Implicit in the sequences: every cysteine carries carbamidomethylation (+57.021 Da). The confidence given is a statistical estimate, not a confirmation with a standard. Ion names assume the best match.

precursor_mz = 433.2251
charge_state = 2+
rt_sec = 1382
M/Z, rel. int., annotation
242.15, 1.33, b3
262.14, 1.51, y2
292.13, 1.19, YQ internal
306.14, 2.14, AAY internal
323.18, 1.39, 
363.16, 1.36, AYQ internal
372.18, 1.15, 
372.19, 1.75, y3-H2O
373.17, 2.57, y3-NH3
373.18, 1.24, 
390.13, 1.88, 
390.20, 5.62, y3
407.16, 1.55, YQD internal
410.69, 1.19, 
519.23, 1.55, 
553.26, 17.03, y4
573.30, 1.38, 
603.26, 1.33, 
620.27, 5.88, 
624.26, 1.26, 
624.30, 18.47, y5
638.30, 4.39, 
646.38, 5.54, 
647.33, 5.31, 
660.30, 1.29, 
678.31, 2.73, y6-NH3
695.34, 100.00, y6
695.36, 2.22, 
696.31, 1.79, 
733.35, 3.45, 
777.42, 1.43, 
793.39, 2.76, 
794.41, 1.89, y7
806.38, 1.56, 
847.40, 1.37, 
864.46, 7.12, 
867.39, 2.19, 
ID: AVAAYQDK
ID confidence: near certain, 99%
Calculated mass: 864.4341 Da
Precursor error: +1.7 ppm
Backbone bonds with an ion: 6 of 7
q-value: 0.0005
Order not shown by the fragments: D7-K8

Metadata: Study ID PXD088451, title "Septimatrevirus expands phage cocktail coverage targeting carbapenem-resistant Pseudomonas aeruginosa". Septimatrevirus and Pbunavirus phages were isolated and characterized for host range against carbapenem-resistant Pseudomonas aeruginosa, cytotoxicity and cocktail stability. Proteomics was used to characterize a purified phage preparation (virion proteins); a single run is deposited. Digestion protease: trypsin. Recorded on timsTOF HT.